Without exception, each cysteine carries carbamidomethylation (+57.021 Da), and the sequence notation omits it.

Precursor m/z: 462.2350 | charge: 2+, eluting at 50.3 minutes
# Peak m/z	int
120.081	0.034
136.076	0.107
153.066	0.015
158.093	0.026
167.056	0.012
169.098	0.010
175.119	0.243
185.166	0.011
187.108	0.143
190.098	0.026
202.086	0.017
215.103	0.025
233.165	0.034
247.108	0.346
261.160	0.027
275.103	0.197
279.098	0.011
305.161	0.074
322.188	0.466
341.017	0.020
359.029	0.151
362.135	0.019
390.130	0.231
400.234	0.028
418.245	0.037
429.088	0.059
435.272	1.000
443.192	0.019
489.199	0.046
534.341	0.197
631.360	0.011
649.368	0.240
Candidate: (-17.03)-QYDVLFR
Est. probability: 0.99
Close rivals: n/a
Formula: C44H62N10O12; Theoretical neutral mass: 922.4549 Da; Mass error: +0.6 ppm; Bonds covered: 5 of 6; Protein's organism: Homo sapiens
Marked peaks: 120.081 = Imm-F, 136.076 = Imm-Y, 158.093 = y1-17, 175.119 = y1, 187.108 = internal DV-28, 215.103 = internal DV, 233.165 = internal LF-28, 247.108 = a2, 261.160 = internal LF, 275.103 = b2, 279.098 = internal YD, 305.161 = y2-17, 322.188 = y2, 362.135 = a3, 390.130 = b3, 418.245 = y3-17, 435.272 = y3, 489.199 = b4, 534.341 = y4, 631.360 = y5-18, 649.368 = y5

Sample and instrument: In terms of species, the sample is from Homo sapiens. Enzyme: trypsin. The data were collected using HCD fragmentation.